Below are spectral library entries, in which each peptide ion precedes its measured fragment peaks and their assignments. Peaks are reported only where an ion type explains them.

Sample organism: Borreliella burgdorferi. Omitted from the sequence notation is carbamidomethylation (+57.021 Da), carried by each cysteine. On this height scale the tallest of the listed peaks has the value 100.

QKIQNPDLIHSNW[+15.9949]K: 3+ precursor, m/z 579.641
x:101.071 RelativeIntensity:9 assignment:a(1)
x:110.071 RelativeIntensity:42 assignment:imm H
x:129.102 RelativeIntensity:100 assignment:y(1)-H2O
x:130.086 RelativeIntensity:13 assignment:y(1)-NH3
x:147.113 RelativeIntensity:24 assignment:y(1)
x:213.087 RelativeIntensity:24 assignment:int(PD)
x:225.099 RelativeIntensity:18 assignment:int(HS)
x:239.150 RelativeIntensity:28 assignment:b(2)-H2O
x:240.134 RelativeIntensity:35 assignment:b(2)-NH3
x:242.150 RelativeIntensity:11 assignment:int(IQ)
x:243.109 RelativeIntensity:9 assignment:int(QN)
x:326.171 RelativeIntensity:18 assignment:int(PDL)
x:331.177 RelativeIntensity:11 assignment:y(2)-H2O
x:339.142 RelativeIntensity:9 assignment:int(HSN)
x:344.165 RelativeIntensity:28 assignment:y(5)^2
x:349.187 RelativeIntensity:9 assignment:y(2)
x:352.234 RelativeIntensity:10 assignment:b(3)-H2O
x:353.219 RelativeIntensity:15 assignment:b(3)-NH3
x:370.245 RelativeIntensity:9 assignment:b(3)
x:400.707 RelativeIntensity:8 assignment:y(6)^2
x:403.712 RelativeIntensity:9 assignment:b(7)-H2O^2
x:439.256 RelativeIntensity:7 assignment:int(PDLI)
x:463.231 RelativeIntensity:12 assignment:y(3)
x:479.262 RelativeIntensity:7 assignment:int(DLIH)
x:481.280 RelativeIntensity:7 assignment:b(4)-NH3
x:514.767 RelativeIntensity:7 assignment:y(8)^2
x:541.217 RelativeIntensity:12 assignment:int(HSNW[+15.9949])
x:550.263 RelativeIntensity:44 assignment:y(4)
x:563.290 RelativeIntensity:16 assignment:y(9)^2
x:594.336 RelativeIntensity:7 assignment:b(10)^2
x:595.324 RelativeIntensity:9 assignment:b(5)-NH3
x:669.312 RelativeIntensity:20 assignment:y(5)-H2O
x:670.306 RelativeIntensity:6 assignment:y(5)-H2O+i
x:687.323 RelativeIntensity:73 assignment:y(5)
x:800.408 RelativeIntensity:25 assignment:y(6)
x:806.417 RelativeIntensity:17 assignment:b(7)-H2O
x:807.407 RelativeIntensity:16 assignment:b(7)-NH3
x:913.490 RelativeIntensity:17 assignment:y(7)
x:919.499 RelativeIntensity:12 assignment:b(8)-H2O
x:920.490 RelativeIntensity:11 assignment:b(8)-NH3
x:1028.523 RelativeIntensity:9 assignment:y(8)
x:1032.588 RelativeIntensity:8 assignment:b(9)-H2O
x:1033.584 RelativeIntensity:8 assignment:b(9)-H2O+i
x:1107.567 RelativeIntensity:6 assignment:y(9)-H2O
x:1125.568 RelativeIntensity:33 assignment:y(9)
x:1239.608 RelativeIntensity:8 assignment:y(10)
Confidence: very strong, 99%